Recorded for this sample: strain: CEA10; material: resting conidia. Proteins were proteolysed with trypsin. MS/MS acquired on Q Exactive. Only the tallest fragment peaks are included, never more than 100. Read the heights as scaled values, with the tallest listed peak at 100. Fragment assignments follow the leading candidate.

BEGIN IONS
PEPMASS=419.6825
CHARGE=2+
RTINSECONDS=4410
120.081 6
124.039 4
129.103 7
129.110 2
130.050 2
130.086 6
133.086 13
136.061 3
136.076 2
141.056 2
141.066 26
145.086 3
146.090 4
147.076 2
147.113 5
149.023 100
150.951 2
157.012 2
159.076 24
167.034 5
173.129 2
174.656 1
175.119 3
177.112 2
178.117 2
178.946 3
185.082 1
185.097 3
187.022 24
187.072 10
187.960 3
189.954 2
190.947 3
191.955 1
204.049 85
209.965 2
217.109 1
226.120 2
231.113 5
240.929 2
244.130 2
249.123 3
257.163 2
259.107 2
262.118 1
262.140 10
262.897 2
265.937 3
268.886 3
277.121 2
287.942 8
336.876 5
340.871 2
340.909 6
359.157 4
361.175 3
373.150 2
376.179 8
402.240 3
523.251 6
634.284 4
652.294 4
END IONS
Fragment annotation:
  147.113 y1 +K
  262.140 y2 +D
  376.179 y3 +N
  523.251 y4 +F
  652.294 y5 +E
  187.072 b2 +GE
  129.103 y1-H2O
  130.086 y1-NH3
  244.130 y2-H2O
  359.157 y3-NH3
  634.284 y5-H2O
  159.076 a2
  120.081 F immonium
Likeliest peptide: GEEFNDK - secure, 99%
Mods: none
Molecular formula: C35H51N9O15
Calculated mass: 837.3505 Da
Precursor error: -0.0 ppm
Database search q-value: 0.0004
From protein: Probable beta-glucosidase A (bglA, Q4WJJ3)
Neutral mass: 837.350 Da
Termini: one end was not made by the enzyme